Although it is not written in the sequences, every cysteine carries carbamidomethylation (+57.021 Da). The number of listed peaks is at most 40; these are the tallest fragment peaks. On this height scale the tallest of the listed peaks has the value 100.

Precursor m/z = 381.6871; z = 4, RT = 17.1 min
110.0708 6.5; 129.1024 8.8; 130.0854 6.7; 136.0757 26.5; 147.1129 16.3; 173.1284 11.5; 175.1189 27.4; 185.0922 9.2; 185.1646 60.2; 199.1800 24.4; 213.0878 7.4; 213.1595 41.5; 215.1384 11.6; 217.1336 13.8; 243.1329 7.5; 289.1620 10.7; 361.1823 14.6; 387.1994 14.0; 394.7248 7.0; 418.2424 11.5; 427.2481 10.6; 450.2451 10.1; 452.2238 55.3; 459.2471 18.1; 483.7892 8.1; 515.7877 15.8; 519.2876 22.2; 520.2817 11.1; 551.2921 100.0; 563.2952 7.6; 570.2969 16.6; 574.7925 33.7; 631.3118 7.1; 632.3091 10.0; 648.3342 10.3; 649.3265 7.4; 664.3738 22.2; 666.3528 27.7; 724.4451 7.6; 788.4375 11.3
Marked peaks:
175.12,y(1) +R
387.20,y(3) +PD
574.79,y(9)++
632.31,y(10)++ +D
110.07,immonium H
136.08,immonium Y
Suggested sequence: YPDPEREHLPDR
Confidence: 90%
Modifications: none
Precursor mass error: +1.9 ppm
Bond coverage: 4 of 11
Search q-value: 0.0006
Protein match: Alpha-2-macroglobulin like 1 (A2ML1, F1MB32)
Observed mass: 1522.719 Da
Order not shown by the fragments: Y1-P2, P4-L9, P10-D11

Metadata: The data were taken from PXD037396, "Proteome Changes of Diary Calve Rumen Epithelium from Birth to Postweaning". The sample under study is from Bos taurus. Rumen epithelium ground in liquid nitrogen, lysed in urea buffer, reduced, alkylated, acetone precipitated, trypsin digested and C18 desalted. Label-free nanoLC-MS/MS on a C18 column with a Q Exactive HF, data-dependent top-40 HCD. Recorded for this sample: strain: Holstein; material: rumen epithelium. Digestion of the proteins employed trypsin. Spectra from Q Exactive HF, fragmentation method HCD.